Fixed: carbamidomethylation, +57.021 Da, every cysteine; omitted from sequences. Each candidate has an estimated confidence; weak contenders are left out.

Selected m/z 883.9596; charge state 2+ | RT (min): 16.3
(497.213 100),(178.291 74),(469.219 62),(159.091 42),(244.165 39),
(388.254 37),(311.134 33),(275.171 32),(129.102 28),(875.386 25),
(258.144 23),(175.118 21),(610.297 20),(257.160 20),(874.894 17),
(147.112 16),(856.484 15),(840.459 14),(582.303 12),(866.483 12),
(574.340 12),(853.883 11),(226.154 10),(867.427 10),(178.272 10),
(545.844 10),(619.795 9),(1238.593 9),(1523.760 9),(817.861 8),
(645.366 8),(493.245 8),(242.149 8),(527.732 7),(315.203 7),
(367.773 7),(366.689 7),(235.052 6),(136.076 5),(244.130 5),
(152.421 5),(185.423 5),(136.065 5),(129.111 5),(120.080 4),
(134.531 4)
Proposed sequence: KDEEACAHLLAITAPK [probable]
Mods: only the fixed ones
Chemical formula: C76H127N21O25S
Calculated monoisotopic mass: 1765.9033 Da
Matched intensity: 17%
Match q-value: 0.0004
Taxon: Mus musculus
Labelled peaks: {"244.165": "y2", "129.102": "y1-H2O", "147.112": "y1", "226.154": "y2-H2O", "619.795": "b11²⁺", "1238.593": "b11", "1523.760": "b14", "527.732": "b9²⁺", "315.203": "y3", "244.130": "b2"}

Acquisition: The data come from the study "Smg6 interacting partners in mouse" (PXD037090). The sample is from Mus musculus. The study asks how the NMD endonuclease SMG6 acts in male germ cells and whether it links to the chromatoid body and the piRNA pathway. Testis lysates from adult mice were immunoprecipitated with anti-SMG6, anti-SMG7 or rabbit IgG control, and the bound proteins were identified by mass spectrometry. The sample: material: chromatoid body from testis; genotype: Smg6 germ-cell conditional knockout (Ngn3-Cre); extract: DDX4 immunoprecipitation (chromatoid body isolation). Protease for the digest: trypsin. Fragmentation: HCD; instrument: LTQ Orbitrap Elite.